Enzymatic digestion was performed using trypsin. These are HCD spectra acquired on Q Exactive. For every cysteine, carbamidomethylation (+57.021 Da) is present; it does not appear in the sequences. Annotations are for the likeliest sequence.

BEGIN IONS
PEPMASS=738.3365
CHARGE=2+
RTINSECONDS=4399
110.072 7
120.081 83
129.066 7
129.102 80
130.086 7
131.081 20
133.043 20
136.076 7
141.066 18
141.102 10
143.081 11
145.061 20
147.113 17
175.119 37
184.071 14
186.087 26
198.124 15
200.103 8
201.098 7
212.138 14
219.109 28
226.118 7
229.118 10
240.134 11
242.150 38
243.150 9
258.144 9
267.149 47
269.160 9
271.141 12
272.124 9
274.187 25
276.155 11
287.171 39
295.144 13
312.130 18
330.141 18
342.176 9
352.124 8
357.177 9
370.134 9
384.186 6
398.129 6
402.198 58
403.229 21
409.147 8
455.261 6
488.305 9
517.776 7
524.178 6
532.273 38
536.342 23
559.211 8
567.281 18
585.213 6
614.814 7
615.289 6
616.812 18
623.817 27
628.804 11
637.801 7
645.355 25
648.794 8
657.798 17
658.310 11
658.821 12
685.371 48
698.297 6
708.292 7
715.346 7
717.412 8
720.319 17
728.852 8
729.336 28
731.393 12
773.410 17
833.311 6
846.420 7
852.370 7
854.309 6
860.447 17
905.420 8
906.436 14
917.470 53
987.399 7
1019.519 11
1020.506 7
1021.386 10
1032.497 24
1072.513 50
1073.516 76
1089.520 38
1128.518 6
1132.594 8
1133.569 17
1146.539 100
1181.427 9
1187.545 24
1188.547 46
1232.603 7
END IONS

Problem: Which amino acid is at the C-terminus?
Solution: Arginine, written R.

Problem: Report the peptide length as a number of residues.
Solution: It has 15 residues.

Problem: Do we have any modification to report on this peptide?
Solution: No, none to report.

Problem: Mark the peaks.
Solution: 175.119 is y1 +R; 274.187 is y2 +V; 403.229 is y3 +E; 532.273 is y4 +E; 645.355 is y5 +L; 773.410 is y6 +Q; 860.447 is y7 +S; 917.470 is y8 +G; 1032.497 is y9 +D; 1089.520 is y10 +G; 1146.539 is y11 +G; 637.801 is y12^2 +Q; 145.061 is b2 +GS; 330.141 is b4 +GQ; 559.211 is b7 +GGD; 1128.518 is y11-H2O; 657.798 is y13-NH3^2; 184.071 is b3-H2O; 312.130 is b4-H2O; 370.134 is b5-NH3; 729.336 is prec-H2O^2

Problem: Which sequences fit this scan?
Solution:
1) GSGQGGDGSQLEEVR: 99%

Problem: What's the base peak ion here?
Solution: m/z 1146.539 is labelled y11, which refers to the last 11 residues (GGDGSQLEEVR), charge 1+.

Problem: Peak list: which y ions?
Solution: y1, y2, y3, y4, y5, y6, y7, y8, y9, y10, y11 and y12.